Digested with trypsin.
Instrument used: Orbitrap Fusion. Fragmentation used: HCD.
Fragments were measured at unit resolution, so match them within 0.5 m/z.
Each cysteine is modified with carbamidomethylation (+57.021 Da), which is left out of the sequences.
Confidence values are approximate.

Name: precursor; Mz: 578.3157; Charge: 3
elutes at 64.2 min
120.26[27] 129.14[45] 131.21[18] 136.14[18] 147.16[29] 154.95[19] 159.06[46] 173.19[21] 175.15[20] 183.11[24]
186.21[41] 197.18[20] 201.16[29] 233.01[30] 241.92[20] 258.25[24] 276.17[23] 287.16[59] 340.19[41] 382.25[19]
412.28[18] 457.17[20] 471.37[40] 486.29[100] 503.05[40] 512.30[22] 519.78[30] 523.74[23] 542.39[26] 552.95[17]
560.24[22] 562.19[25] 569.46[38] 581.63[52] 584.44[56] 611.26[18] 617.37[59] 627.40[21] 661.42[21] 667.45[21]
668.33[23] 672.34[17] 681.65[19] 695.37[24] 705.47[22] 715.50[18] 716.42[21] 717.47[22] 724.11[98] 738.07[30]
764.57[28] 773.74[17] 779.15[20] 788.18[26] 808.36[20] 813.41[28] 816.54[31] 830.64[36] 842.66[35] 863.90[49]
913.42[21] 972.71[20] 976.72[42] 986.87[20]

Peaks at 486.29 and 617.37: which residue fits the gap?
The difference is 131.08, which corresponds to methionine (M), residue mass 131.04.

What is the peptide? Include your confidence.
TGQIGDGKIFVMPLEK
Match confidence: near certain

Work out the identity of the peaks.
| m/z | ion |
|---|---|
| 486.29 | y4 |
| 724.11 | y13^2 |
| 287.16 | b3 |
| 617.37 | y5 |
| 581.63 | y10^2 |
| 159.06 | b2 |
| 129.14 | y1-18 |
| 976.72 | y8 |
| 816.54 | y15^2 |
| 147.16 | y1 |
| 120.26 | imm F |
| 788.18 | y14^2 |
| 276.17 | y2 |
| 667.45 | y12^2 |
| 716.42 | y6 |
| 779.15 | y14-18^2 |
| 457.17 | b5 |
| 382.25 | b4-18 |
| 611.26 | b7-18 |
| 552.95 | y9^2 |